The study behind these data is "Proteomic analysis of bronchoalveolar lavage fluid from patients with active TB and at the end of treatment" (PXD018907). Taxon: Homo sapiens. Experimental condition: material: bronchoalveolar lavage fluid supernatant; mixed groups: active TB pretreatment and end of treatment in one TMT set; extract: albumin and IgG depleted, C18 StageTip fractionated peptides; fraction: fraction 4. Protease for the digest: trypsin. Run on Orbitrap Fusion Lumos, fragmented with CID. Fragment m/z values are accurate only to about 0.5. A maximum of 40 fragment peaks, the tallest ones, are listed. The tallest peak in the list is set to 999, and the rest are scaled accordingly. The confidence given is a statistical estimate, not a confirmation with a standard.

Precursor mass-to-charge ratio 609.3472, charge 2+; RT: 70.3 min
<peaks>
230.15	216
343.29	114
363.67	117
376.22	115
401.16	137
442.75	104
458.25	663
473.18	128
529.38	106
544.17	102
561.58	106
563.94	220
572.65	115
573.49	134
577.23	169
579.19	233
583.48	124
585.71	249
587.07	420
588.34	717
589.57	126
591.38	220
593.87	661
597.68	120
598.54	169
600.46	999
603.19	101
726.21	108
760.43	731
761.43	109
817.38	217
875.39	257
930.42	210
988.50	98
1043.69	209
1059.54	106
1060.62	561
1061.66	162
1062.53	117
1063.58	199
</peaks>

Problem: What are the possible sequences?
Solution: (+229.16)-LDAQC(+57.02)LLR
Assignment confidence: 99%
Not ruled out: none

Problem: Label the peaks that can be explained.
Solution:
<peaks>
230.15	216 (unassigned)
343.29	114 (b1)
363.67	117 (unassigned)
376.22	115 (unassigned)
401.16	137 (y3)
442.75	104 (unassigned)
458.25	663 (b2)
473.18	128 (unassigned)
529.38	106 (b3)
544.17	102 (unassigned)
561.58	106 (unassigned)
563.94	220 (unassigned)
572.65	115 (unassigned)
573.49	134 (unassigned)
577.23	169 (unassigned)
579.19	233 (unassigned)
583.48	124 (unassigned)
585.71	249 (unassigned)
587.07	420 (unassigned)
588.34	717 (unassigned)
589.57	126 (unassigned)
591.38	220 (unassigned)
593.87	661 (unassigned)
597.68	120 (unassigned)
598.54	169 (unassigned)
600.46	999 (parent-H2O²⁺)
603.19	101 (unassigned)
726.21	108 (unassigned)
760.43	731 (y6)
761.43	109 (y6 isotope)
817.38	217 (b5)
875.39	257 (y7)
930.42	210 (b6)
988.50	98 (unassigned)
1043.69	209 (b7)
1059.54	106 (unassigned)
1060.62	561 (unassigned)
1061.66	162 (unassigned)
1062.53	117 (unassigned)
1063.58	199 (unassigned)
</peaks>